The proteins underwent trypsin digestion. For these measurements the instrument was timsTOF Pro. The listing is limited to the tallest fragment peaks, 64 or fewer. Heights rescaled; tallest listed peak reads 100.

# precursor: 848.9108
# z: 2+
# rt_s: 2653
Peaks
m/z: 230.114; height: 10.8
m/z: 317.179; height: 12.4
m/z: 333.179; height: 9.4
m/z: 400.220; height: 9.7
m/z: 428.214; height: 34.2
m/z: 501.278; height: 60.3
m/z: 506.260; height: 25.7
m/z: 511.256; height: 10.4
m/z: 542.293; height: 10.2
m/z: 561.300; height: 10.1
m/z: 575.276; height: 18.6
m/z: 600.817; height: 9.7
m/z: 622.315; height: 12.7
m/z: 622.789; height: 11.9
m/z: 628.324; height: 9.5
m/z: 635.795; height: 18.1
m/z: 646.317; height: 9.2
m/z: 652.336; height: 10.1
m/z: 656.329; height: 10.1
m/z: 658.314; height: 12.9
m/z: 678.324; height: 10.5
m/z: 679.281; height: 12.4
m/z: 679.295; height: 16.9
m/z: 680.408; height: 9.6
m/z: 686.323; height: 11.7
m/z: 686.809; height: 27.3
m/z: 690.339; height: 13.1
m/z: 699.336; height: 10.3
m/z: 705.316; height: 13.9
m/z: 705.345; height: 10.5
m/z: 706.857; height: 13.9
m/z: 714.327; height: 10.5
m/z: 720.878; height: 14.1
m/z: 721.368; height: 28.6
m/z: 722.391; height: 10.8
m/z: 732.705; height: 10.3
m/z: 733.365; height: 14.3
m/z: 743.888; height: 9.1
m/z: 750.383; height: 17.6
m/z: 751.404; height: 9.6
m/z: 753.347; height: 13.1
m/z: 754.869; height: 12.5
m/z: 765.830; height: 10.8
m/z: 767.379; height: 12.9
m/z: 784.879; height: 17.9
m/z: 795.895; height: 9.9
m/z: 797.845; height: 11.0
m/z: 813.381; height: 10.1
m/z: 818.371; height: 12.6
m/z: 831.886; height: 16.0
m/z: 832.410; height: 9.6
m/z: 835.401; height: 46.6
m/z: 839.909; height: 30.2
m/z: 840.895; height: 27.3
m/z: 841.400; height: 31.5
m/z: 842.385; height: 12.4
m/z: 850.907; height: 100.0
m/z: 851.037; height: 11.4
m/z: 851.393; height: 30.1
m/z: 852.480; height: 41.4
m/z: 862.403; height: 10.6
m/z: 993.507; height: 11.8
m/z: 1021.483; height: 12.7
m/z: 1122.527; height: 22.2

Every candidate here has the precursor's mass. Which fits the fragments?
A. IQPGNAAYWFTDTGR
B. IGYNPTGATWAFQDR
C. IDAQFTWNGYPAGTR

C fits best. Matched b and y ion counts: 1 for A, 1 for B and 10 for C.

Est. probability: 0.99
Fragment matches: 501.278 = y5 | 721.368 = y7 | 835.401 = y8 | 1021.483 = y9 | 511.256 = y9^2+ | 1122.527 = y10 | 699.336 = y12^2+ | 428.214 = b4 | 575.276 = b5 | 862.403 = b7 | 818.371 = y8-NH3 | 690.339 = y12-H2O^2+ | 658.314 = b6-H2O | 400.220 = a4 | 839.909 = precursor-H2O^2+ | 230.114 = int. AGT